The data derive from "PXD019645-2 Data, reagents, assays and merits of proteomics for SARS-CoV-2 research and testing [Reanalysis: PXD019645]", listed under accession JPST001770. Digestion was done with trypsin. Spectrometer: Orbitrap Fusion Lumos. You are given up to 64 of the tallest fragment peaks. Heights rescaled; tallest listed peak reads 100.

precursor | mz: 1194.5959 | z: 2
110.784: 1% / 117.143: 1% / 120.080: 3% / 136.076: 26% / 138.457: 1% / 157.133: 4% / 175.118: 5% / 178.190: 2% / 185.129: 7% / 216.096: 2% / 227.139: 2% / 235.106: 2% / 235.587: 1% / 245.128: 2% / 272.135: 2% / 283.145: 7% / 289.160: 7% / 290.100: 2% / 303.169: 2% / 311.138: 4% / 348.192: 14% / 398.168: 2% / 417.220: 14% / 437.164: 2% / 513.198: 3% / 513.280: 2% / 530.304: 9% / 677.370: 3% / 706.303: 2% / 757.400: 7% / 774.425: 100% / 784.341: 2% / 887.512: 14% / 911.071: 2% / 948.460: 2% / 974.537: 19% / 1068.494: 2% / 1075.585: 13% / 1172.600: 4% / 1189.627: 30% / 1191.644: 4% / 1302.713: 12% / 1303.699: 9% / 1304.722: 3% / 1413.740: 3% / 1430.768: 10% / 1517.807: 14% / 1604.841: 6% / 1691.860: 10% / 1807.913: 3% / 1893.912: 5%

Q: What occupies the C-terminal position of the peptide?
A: The residue is arginine (R).

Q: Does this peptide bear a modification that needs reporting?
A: No, none to report.

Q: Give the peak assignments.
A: y1 (175.12), y2 (289.16), y3 (417.22), y4 (530.30), y5 (677.37), y6 (774.43), y7 (887.51), y8 (974.54), y9 (1075.59), y10 (1189.63), y11 (1302.71), y12 (1430.77), y13 (1517.81), y14 (1604.84), y15 (1691.86), y17 (1893.91), b2 (185.13), b3 (348.19), b7 (784.34), y2-NH3 (272.14), y4-NH3 (513.28), y6-NH3 (757.40), y10-NH3 (1172.60), y12-NH3 (1413.74), a2 (157.13), int SQ (216.10), int FS (235.11), int PF (245.13), int YF-CO (283.15), int SDS (290.10), int YF (311.14), int YFS (398.17), int FSDS (437.16), int YFSD (513.20), imm(F) (120.08), imm(Y) (136.08)

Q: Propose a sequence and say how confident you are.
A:
- ALYFSDSSSQLNTSLPFLQNR (confidence 0.99)

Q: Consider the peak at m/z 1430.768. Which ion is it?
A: The peak at m/z 1430.768 is the ion y12, which here means the last 12 residues (QLNTSLPFLQNR), charge 1+.

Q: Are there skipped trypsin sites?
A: None.

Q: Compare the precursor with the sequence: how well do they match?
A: Calculation gives m/z 1194.5951, hence an error of +0.6 ppm.